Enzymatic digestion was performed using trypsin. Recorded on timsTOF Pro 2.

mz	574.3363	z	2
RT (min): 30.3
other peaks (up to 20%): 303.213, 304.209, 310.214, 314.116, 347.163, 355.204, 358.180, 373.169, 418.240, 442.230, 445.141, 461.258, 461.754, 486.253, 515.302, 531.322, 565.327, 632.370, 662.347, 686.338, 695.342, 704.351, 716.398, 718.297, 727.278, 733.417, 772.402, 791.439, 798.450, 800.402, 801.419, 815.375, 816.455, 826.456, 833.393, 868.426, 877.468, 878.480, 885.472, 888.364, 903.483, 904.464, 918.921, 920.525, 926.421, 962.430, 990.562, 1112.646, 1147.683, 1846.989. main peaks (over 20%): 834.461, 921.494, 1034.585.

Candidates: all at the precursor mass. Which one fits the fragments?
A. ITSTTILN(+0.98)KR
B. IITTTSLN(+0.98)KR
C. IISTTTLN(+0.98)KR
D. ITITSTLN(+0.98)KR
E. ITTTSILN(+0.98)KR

C, i.e. IISTTTLN(+0.98)KR.

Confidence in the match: near certain, 99%
Peaks accounted for: {"y2": 303.21, "y3": 418.24, "y4": 531.32, "y5": 632.37, "y6": 733.42, "y7": 834.46, "y8": 921.49, "y8²⁺": 461.26, "y9": 1034.59, "y6-NH3": 716.40, "y7-H2O": 816.46, "y8-H2O": 903.48, "y8-NH3": 904.46, "parent-H2O²⁺": 565.33}